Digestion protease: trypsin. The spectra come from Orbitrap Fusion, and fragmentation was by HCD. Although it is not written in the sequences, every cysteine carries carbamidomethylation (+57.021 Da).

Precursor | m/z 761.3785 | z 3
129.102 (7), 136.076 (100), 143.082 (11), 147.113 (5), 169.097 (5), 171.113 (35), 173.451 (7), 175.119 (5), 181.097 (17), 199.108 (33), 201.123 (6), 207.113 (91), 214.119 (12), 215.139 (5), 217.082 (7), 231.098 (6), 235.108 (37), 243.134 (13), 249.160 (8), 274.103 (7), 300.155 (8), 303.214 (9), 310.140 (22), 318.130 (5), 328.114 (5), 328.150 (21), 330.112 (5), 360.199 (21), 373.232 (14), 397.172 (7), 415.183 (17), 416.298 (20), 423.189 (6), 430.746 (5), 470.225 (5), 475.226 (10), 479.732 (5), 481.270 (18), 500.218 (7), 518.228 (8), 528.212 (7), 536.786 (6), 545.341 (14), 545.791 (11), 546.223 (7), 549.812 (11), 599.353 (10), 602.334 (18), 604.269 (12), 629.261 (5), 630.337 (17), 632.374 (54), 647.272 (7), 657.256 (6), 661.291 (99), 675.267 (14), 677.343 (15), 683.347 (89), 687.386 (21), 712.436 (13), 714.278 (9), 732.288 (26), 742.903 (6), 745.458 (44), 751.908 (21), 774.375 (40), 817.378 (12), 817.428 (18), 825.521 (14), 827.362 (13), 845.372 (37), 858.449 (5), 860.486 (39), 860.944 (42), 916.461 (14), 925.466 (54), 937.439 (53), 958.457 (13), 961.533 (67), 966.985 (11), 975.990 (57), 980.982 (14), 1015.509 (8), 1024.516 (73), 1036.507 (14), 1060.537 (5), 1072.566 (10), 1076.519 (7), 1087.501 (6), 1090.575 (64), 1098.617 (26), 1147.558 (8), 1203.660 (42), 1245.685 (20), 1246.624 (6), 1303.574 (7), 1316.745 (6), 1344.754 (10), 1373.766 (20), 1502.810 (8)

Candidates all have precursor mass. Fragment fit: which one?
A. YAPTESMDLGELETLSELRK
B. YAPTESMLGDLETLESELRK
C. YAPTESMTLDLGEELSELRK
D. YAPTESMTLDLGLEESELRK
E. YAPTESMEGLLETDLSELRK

Select E (YAPTESMEGLLETDLSELRK). Tally of matched b and y ions: 15 for A, 13 for B, 15 for C, 13 for D and 26 for E.

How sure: very strong
Fragment annotation:
m/z 136.076: immonium Y
m/z 207.113: a(2)
m/z 683.347: y(18)^3
m/z 1024.516: y(18)^2
m/z 961.533: y(8)
m/z 1090.575: y(9)
m/z 975.990: y(17)^2
m/z 925.466: y(16)^2
m/z 632.374: y(5)
m/z 745.458: y(6)
m/z 860.944: y(15)^2
m/z 1203.660: y(10)
m/z 860.486: y(7)
m/z 235.108: b(2)
m/z 171.113: int GL
m/z 199.108: int PT
m/z 310.140: int PTE-H2O
m/z 687.386: y(12)^2
m/z 751.908: y(13)^2
m/z 328.150: int PTE
m/z 1373.766: y(12)
m/z 416.298: y(3)
m/z 481.270: y(8)^2
m/z 602.334: y(10)^2
m/z 817.428: y(14)^2
m/z 181.097: int PT-H2O
m/z 415.183: int PTES
m/z 545.341: y(4)
m/z 675.267: int PTESME
m/z 373.232: y(6)^2
m/z 916.461: y(16)-H2O^2
m/z 243.134: int LE
m/z 966.985: y(17)-H2O^2
m/z 545.791: y(9)^2
m/z 1072.566: y(9)-H2O
m/z 303.214: y(2)
m/z 300.155: int EGL
m/z 1502.810: y(13)
m/z 1015.509: y(18)-H2O^2
m/z 217.082: int ES
m/z 546.223: int PTESM
m/z 129.102: y(1)-H2O
m/z 231.098: int TE
m/z 536.786: y(9)-H2O^2
m/z 742.903: y(13)-H2O^2
m/z 1316.745: y(11)
m/z 201.123: int LS
m/z 147.113: y(1)
m/z 169.097: int AP
m/z 318.130: int TES
m/z 215.139: int LE-CO
m/z 430.746: y(7)^2
Another precursor seems to contribute: KGLSNVILSEGFVYLGEDQGR/3 at m/z 761.07, with y(1) 175.119, y(3) 360.199, y(4) 475.226, b(6) 599.353, y(5) 604.269, y(6) 661.291, b(7) 712.436, y(7) 774.375, b(8) 825.521, y(8) 937.439, y(9) 1036.507, b(11) 1098.617, b(12) 1245.685, b(13) 1344.754